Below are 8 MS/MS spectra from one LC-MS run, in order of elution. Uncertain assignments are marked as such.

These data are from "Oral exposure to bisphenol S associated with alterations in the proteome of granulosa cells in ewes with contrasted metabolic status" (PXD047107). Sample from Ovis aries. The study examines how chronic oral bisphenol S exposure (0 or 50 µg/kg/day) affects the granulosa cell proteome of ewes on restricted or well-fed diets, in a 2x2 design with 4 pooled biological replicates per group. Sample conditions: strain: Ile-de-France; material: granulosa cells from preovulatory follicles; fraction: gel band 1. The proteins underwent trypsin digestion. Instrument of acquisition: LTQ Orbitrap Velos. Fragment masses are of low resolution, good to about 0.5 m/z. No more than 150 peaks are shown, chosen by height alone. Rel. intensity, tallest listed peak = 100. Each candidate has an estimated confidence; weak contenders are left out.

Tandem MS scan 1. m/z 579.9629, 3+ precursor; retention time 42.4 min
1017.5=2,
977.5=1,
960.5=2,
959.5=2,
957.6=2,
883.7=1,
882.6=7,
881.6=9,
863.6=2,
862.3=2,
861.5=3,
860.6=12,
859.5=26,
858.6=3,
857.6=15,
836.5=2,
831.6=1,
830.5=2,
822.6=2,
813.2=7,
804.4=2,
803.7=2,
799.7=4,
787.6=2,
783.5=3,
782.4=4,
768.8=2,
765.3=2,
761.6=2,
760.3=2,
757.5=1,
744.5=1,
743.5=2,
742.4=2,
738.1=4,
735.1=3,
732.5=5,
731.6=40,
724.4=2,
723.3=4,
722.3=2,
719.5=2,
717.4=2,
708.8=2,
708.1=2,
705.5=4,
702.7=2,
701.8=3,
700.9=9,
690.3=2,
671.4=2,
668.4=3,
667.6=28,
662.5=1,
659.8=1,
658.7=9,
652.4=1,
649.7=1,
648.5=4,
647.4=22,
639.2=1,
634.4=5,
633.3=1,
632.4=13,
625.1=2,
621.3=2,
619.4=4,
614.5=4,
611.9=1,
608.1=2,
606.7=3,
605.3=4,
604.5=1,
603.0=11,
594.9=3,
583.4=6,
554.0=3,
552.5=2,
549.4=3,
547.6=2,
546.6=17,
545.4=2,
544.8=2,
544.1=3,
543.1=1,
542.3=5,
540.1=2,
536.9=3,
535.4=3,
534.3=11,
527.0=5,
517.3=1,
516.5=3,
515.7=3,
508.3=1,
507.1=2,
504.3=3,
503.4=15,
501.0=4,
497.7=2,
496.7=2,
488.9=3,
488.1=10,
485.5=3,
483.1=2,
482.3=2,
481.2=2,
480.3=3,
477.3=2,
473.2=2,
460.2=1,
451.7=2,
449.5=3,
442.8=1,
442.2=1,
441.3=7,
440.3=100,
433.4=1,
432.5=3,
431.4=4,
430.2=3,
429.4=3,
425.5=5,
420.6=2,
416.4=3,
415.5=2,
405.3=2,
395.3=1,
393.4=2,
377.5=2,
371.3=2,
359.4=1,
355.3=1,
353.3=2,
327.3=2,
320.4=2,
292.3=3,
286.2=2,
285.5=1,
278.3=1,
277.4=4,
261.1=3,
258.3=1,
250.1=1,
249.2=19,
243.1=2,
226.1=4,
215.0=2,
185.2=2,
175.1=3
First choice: unknown

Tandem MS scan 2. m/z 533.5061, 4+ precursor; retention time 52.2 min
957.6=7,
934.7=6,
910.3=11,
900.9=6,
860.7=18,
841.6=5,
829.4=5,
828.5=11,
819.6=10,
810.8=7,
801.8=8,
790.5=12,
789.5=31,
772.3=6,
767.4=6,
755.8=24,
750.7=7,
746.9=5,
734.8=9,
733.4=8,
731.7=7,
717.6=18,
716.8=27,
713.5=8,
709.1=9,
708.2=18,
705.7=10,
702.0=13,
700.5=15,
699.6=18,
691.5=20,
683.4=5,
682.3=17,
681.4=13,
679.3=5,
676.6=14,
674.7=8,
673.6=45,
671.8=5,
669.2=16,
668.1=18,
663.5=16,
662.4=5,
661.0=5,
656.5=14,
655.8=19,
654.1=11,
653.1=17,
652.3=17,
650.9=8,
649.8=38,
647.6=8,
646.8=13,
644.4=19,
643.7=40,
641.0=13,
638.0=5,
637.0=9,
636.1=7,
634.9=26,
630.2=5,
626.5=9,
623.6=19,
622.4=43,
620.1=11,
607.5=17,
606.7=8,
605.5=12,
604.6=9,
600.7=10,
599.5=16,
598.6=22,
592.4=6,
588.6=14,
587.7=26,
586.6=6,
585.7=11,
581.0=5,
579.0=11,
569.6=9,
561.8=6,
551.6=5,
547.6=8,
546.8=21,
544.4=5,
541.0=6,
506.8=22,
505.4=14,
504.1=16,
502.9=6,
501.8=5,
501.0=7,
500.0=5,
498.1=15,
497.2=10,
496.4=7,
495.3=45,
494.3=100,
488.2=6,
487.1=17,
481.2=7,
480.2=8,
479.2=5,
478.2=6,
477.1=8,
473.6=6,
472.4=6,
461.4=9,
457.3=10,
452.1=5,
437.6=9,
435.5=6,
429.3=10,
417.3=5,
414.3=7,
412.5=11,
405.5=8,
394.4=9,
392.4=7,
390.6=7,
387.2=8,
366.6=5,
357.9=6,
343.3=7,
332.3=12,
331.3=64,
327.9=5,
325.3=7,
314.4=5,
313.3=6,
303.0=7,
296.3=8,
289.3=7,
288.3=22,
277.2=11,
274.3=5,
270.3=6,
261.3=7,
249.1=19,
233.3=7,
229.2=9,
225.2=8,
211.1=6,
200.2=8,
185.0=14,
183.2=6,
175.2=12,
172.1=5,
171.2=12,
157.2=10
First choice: LAKVDATEESDLAQQYGVR and a potassium ion in place of a proton (+37.956 Da), position not fixed by the fragments (confidence 0.90)
Peak assignments:
* 175.2 = y1
* 274.3 = y2
* 331.3 = y3
* 494.3 = y4
* 622.4 = y5
* 652.3 = y11^2
* 716.8 = y12^2
* 767.4 = y13^2
* 860.7 = y15^2
* 649.8 = y17^3
* 673.6 = y18^3
* 828.5 = b8
* 957.6 = b9
* 655.8 = b12^2
* 691.5 = b13^2
* 819.6 = b15^2
* 733.4 = y6-NH3
* 495.3 = y4 M+1
* 829.4 = b8 M+1

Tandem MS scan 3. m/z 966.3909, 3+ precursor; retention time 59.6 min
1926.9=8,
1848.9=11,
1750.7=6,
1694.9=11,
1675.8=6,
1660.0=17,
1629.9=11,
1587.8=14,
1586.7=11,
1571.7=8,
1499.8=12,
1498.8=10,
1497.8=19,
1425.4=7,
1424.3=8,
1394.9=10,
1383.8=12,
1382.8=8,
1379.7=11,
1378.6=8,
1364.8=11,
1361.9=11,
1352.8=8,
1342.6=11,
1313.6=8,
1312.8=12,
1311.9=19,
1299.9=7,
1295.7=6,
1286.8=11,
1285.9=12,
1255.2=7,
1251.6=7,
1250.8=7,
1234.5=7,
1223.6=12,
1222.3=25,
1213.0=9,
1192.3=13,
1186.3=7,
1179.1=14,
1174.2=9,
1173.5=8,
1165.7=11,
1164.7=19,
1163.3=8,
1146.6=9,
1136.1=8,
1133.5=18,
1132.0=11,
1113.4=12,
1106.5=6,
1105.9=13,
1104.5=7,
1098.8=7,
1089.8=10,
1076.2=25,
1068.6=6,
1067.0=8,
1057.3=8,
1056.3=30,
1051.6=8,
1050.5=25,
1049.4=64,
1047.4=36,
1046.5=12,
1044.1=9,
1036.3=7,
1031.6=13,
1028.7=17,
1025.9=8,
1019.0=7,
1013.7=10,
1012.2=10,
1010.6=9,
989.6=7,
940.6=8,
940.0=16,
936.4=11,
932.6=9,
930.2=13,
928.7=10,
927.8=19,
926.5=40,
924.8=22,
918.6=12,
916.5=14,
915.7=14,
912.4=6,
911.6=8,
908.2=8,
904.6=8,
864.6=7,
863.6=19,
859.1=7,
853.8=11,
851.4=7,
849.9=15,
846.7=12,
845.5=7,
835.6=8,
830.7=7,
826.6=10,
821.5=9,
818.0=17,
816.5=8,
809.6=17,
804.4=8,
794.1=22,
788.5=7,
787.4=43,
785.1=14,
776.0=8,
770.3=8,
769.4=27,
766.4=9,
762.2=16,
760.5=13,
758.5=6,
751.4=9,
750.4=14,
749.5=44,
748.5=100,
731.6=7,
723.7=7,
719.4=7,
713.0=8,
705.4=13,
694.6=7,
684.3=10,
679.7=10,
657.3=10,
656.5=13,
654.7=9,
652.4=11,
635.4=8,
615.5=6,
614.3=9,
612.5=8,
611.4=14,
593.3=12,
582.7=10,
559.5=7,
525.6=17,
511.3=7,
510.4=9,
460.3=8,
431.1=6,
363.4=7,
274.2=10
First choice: EVVKSEDGSDC[Carbamidomethyl]GDADFDWDHTFSTR with a sodium ion in place of a proton (+21.982 Da) (unlocalised) (confidence 0.90)
Peak assignments:
* 363.4 = y3
* 510.4 = y4
* 611.4 = y5
* 748.5 = y6
* 863.6 = y7
* 1049.4 = y8
* 1164.7 = y9
* 1497.8 = y12
* 818.0 = y13^2
* 846.7 = y14^2
* 926.5 = y15^2
* 1056.3 = y18^2
* 1285.9 = y22^2
* 787.4 = b7
* 1046.5 = b10
* 1586.7 = b15
* 794.1 = b15^2
* 1848.9 = b17
* 731.6 = y6-NH3
* 845.5 = y7-H2O
* 1031.6 = y8-H2O
* 1146.6 = y9-H2O
* 826.6 = b8-H2O
* 656.5 = y10^2 or y16^3
* 1311.9 = y10 or b23^2
* 788.5 = b7 M+1
* 864.6 = y7 M+1
* 1050.5 = y8 M+1
* 1165.7 = y9 M+1
* 1498.8 = y12 M+1

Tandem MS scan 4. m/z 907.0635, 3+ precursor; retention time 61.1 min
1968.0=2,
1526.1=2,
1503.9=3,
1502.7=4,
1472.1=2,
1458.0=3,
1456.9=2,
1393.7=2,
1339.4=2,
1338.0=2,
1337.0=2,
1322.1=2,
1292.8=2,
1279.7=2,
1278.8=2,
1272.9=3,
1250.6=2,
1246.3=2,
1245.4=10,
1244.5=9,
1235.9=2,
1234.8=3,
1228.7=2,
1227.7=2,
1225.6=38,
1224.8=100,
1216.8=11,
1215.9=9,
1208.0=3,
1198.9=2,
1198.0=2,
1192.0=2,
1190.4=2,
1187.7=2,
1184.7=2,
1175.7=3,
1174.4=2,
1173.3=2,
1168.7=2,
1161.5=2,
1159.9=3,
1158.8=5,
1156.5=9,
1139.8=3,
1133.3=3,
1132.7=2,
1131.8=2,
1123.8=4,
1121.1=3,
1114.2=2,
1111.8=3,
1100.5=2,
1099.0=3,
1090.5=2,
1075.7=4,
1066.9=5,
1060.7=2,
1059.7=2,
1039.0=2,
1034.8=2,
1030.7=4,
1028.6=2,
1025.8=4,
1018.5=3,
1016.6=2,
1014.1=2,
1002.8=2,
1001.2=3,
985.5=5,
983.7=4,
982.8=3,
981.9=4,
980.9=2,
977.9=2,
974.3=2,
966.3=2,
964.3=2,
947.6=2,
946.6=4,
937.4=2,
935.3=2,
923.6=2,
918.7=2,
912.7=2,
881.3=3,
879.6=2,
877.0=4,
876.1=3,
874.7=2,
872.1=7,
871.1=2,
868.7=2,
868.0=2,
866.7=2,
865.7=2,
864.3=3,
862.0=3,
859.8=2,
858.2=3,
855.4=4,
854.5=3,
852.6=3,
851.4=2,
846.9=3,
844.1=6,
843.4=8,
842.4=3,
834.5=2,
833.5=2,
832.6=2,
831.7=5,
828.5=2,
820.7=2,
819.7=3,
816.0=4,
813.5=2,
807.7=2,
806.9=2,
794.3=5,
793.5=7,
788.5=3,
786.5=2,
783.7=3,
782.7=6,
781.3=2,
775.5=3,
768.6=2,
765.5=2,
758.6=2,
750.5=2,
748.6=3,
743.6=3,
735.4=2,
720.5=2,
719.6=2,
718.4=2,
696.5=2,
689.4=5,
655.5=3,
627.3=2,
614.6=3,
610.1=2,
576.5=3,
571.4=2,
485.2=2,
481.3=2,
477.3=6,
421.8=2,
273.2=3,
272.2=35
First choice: HNNDSQHIWESDSNEFSVIADPR with a sodium ion in place of a proton (+21.982 Da); the site is not settled (confidence 0.40)
Peak assignments:
* 272.2 = y2
* 481.3 = b4
* 946.6 = b8
* 1132.7 = b9
* 981.9 = b16^2
* 1224.8 = b21^2
* 1215.9 = b21-H2O^2 or b21-NH3^2
* 947.6 = b8 M+1

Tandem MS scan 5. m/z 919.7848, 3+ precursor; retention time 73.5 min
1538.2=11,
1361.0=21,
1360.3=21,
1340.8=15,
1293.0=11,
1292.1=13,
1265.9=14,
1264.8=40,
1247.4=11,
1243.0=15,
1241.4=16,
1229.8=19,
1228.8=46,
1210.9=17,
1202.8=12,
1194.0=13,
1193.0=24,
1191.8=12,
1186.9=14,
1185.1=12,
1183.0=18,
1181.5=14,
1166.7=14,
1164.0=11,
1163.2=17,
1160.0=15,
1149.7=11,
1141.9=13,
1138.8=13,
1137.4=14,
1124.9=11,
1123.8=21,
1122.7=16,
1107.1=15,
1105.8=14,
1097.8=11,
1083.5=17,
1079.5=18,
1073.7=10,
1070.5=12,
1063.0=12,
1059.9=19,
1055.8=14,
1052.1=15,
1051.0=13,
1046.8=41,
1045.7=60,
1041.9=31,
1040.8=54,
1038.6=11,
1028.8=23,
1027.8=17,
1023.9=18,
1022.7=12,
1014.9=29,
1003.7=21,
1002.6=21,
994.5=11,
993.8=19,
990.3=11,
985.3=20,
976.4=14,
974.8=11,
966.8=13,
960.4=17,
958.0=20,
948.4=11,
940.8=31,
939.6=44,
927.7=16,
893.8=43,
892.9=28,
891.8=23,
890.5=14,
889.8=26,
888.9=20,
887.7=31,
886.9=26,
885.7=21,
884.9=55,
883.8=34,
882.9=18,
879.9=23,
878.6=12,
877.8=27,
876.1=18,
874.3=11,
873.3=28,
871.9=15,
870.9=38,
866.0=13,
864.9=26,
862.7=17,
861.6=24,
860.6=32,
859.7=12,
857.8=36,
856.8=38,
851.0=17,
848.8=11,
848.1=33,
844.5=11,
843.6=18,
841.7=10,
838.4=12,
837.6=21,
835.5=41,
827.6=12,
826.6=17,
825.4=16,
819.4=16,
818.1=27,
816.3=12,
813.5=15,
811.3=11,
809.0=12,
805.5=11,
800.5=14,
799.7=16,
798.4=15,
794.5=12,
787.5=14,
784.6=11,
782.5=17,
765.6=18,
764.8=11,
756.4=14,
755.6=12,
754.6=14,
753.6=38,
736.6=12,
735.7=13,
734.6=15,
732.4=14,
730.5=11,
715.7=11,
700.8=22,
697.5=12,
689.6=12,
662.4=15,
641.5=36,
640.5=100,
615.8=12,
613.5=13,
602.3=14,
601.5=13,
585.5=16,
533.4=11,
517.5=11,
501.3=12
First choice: KTFSHELSDFGLESTTGEIPVVAVR with a calcium ion in place of two protons (+37.947 Da) (unlocalised) (confidence 0.90)
Peak assignments:
* 640.5 = y6
* 753.6 = y7
* 939.6 = y9
* 1040.8 = y10
* 1228.8 = y12
* 764.8 = y15^2
* 1264.8 = y23^2
* 730.5 = b6
* 843.6 = b7
* 1083.5 = b9
* 809.0 = b14^2
* 1022.7 = y10-H2O
* 1123.8 = y11-H2O
* 826.6 = b7-NH3
* 765.6 = b13^2 or y21^3
* 641.5 = y6 M+1
* 754.6 = y7 M+1
* 844.5 = b7 M+1
* 940.8 = y9 M+1
* 1041.9 = y10 M+1
* 1124.9 = y11-H2O M+1
* 1229.8 = y12 M+1

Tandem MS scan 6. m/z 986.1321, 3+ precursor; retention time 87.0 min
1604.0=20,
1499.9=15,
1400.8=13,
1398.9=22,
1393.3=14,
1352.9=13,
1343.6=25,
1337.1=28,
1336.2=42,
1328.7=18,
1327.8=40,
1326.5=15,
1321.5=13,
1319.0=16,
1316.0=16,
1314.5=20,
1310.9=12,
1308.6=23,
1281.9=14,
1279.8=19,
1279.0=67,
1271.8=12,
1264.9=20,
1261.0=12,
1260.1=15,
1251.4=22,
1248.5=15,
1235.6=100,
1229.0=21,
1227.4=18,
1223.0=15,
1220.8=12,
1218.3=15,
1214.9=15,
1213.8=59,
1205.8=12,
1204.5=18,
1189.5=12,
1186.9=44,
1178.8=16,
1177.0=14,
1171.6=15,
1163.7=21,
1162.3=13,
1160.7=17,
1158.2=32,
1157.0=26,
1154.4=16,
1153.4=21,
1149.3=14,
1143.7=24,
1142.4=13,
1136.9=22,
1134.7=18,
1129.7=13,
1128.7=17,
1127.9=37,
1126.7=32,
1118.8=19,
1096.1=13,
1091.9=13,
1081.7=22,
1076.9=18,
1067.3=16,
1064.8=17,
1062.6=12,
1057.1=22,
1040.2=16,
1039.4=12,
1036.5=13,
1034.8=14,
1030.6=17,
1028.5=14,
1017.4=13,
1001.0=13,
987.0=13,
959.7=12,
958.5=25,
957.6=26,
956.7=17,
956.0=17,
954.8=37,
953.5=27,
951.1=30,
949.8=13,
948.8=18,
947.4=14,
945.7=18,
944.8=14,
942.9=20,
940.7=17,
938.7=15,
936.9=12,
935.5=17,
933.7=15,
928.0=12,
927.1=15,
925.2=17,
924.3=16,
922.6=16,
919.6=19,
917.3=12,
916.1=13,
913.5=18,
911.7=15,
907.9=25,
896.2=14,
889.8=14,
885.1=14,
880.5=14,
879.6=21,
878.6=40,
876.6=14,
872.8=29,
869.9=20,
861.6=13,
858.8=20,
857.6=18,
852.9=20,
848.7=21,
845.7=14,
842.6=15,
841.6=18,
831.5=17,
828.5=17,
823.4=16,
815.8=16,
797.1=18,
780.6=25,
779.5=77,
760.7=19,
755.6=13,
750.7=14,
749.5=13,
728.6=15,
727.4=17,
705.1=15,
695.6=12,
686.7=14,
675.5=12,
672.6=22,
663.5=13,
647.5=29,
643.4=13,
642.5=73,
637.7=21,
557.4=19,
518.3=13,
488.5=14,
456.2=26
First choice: TALDSPSGIDFSDITANSFTVHWIAPR and a calcium ion in place of two protons (+37.947 Da), position not fixed by the fragments (confidence 0.90)
Peak assignments:
* 642.5 = y5
* 779.5 = y6
* 878.6 = y7
* 1126.7 = y9
* 1213.8 = y10
* 1327.8 = y11
* 1398.9 = y12
* 1499.9 = y13
* 1186.9 = y21^2
* 1279.0 = y23^2
* 1336.2 = y24^2
* 916.1 = b18^2
* 1040.2 = b20^2
* 1158.2 = b22^2
* 1251.4 = b23^2
* 643.4 = y5 M+1
* 780.6 = y6 M+1
* 879.6 = y7 M+1
* 1214.9 = y10 M+1
* 1328.7 = y11 M+1

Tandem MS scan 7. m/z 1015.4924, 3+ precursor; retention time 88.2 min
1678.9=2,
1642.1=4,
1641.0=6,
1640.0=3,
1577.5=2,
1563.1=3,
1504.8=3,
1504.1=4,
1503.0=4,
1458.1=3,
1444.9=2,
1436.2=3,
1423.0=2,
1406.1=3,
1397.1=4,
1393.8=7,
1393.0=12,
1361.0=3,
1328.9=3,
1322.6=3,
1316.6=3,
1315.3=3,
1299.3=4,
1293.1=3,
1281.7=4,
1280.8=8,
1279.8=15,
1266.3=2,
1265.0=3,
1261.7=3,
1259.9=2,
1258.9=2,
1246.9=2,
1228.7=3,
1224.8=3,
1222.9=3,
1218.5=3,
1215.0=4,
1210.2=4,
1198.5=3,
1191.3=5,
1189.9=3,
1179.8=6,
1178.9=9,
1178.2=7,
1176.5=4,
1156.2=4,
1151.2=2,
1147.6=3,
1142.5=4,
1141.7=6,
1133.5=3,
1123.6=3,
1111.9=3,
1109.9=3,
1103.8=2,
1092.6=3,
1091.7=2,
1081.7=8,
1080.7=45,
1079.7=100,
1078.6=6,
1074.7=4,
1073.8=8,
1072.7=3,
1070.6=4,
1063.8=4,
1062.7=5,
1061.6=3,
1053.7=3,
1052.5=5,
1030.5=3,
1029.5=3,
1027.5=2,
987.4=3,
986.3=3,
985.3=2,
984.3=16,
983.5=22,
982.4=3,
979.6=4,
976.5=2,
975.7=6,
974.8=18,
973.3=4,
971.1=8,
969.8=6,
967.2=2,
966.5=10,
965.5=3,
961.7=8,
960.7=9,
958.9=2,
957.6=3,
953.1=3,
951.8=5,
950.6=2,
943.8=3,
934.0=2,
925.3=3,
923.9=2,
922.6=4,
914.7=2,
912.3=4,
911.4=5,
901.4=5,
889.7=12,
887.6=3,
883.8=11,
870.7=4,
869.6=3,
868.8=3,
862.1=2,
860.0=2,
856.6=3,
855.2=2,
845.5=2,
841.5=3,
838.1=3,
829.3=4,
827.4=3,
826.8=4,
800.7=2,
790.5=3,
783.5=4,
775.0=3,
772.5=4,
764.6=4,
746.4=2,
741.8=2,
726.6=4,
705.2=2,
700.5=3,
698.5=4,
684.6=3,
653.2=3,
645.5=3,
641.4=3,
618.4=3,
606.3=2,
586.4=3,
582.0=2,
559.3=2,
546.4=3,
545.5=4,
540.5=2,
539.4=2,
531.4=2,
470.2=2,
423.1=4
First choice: SLAEDFAEQPIKDAVITVPAFFNQAER + a calcium ion in place of two protons (+37.947 Da) (site open) (confidence 0.90)
Peak assignments:
* 764.6 = y6
* 1079.7 = y9
* 1178.9 = y10
* 1279.8 = y11
* 1393.0 = y12
* 901.4 = b8
* 1029.5 = b9
* 883.8 = b16^2
* 983.5 = b18^2
* 974.8 = b18-H2O^2
* 1080.7 = y9 M+1
* 1179.8 = y10 M+1
* 1280.8 = y11 M+1

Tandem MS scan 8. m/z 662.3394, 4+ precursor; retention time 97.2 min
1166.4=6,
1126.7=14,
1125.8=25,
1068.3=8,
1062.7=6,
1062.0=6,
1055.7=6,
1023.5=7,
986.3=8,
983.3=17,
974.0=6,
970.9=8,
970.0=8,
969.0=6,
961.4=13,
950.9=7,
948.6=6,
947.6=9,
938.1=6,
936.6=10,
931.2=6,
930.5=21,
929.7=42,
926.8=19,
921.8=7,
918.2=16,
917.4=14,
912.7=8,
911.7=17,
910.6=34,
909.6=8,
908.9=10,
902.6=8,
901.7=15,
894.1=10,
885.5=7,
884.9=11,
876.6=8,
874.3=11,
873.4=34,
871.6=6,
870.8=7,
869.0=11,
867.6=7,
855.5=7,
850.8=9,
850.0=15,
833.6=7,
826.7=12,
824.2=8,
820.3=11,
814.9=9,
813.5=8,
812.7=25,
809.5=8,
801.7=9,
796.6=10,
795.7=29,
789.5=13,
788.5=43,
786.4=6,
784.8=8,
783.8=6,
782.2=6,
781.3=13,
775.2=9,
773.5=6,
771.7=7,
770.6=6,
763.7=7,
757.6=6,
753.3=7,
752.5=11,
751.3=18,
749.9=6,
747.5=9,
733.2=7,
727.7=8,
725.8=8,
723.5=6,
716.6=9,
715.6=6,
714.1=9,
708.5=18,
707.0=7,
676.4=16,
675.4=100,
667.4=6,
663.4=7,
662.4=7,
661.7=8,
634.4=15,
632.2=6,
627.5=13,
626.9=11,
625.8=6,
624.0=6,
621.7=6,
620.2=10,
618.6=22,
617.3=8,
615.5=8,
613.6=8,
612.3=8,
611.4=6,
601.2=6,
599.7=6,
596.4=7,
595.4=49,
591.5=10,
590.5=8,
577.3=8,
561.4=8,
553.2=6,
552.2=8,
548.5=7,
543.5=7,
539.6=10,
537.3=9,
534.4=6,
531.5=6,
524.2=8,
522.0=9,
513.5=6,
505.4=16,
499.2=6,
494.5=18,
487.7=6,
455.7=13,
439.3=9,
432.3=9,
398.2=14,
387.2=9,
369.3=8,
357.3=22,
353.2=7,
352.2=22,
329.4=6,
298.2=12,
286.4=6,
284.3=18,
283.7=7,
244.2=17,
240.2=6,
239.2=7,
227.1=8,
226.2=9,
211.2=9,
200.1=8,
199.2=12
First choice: GLLIGEVMSAVLSEEGIDSLTHLPK, carrying a calcium ion in place of two protons (+37.947 Da) at an undetermined site (confidence 0.90)
Peak assignments:
* 244.2 = y2
* 357.3 = y3
* 494.5 = y4
* 595.4 = y5
* 708.5 = y6
* 795.7 = y7
* 910.6 = y8
* 1125.8 = y21^2
* 788.5 = y22^3
* 284.3 = b3
* 812.7 = b16^2
* 869.0 = b17^2
* 970.0 = b19^2
* 226.2 = y2-H2O
* 1062.7 = y10-H2O
* 596.4 = y5 M+1
* 796.6 = y7 M+1
* 911.7 = y8 M+1